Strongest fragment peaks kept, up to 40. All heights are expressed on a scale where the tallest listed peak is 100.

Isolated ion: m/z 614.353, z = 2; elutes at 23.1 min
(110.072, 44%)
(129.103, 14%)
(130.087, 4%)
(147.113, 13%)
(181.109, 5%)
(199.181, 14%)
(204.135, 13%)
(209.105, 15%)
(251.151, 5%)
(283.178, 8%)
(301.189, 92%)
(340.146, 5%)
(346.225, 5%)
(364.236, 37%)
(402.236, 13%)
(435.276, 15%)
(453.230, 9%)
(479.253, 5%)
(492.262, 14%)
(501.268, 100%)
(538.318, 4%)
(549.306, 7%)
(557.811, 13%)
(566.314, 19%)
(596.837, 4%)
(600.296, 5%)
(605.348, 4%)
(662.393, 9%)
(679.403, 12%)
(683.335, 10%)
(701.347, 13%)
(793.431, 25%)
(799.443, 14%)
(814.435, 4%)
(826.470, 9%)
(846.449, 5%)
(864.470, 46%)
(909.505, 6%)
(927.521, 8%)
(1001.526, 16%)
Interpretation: LLHAMIFTPGK [0.99]
Formula: C58H94N14O13S
Intensity explained: 92%
Bond coverage: 10 of 10
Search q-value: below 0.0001
Protein match: Methylenetetrahydrofolate reductase (DEACI_0514, A0A8S0X389)
Protein's organism: Acididesulfobacillus acetoxydans
Residues the ladder does not order: none
Peak identities:
ion	m/z
imm H	110.072
y1-H2O	129.103
y1-NH3	130.087
y1	147.113
int HA-CO	181.109
a2	199.181
y2	204.135
int HA	209.105
int LH	251.151
y3-H2O	283.178
y3	301.189
int HAM	340.146
b3-H2O	346.225
b3	364.236
y4	402.236
b4	435.276
int LHAM	453.230
y9-H2O^2+	492.262
y9^2+	501.268
a5	538.318
y5	549.306
y10^2+	557.811
b5	566.314
p-H2O^2+	605.348
y6	662.393
b6	679.403
y7	793.431
b7	826.470
y8-H2O	846.449
y8	864.470
b8-H2O	909.505
b8	927.521
y9	1001.526

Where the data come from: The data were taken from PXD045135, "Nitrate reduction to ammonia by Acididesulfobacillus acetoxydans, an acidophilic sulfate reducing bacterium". Origin (species): Acididesulfobacillus acetoxydans. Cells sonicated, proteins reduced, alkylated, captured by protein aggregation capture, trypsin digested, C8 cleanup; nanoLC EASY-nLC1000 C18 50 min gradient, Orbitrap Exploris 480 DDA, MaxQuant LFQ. Conditions of this sample: strain: DSM 29876; material: cells; medium: anoxic basal medium with glycerol and yeast extract; time: mid-exponential phase; treatment: nitrate as electron acceptor (20 mM nitrate). The proteins were cleaved with trypsin. Recorded with HCD fragmentation (instrument: Orbitrap Exploris 480).